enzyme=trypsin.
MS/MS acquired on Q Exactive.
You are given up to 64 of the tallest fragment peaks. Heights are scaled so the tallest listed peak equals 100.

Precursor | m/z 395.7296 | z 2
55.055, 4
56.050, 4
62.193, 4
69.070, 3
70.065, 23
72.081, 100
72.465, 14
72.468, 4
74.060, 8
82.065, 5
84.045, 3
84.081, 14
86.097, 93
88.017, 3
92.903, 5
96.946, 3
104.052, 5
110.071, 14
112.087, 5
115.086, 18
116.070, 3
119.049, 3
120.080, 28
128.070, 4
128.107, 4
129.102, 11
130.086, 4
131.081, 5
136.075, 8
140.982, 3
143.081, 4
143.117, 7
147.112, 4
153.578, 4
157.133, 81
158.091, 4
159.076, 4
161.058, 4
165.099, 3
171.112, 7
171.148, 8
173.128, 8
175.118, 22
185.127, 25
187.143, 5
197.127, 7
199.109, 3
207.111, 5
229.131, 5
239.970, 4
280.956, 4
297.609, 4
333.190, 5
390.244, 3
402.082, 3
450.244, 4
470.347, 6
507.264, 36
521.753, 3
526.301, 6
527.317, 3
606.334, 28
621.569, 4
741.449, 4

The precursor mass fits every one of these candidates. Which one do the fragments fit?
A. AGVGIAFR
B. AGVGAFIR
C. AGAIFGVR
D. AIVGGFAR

D fits best.

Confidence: 95%
Peak annotations: {"175.118": "y1", "450.244": "y4", "507.264": "y5", "606.334": "y6", "185.127": "b2", "158.091": "y1-NH3", "229.131": "y2-NH3", "157.133": "a2", "72.081": "immonium V", "86.097": "immonium L/I", "112.087": "immonium R-NH3", "120.080": "immonium F"}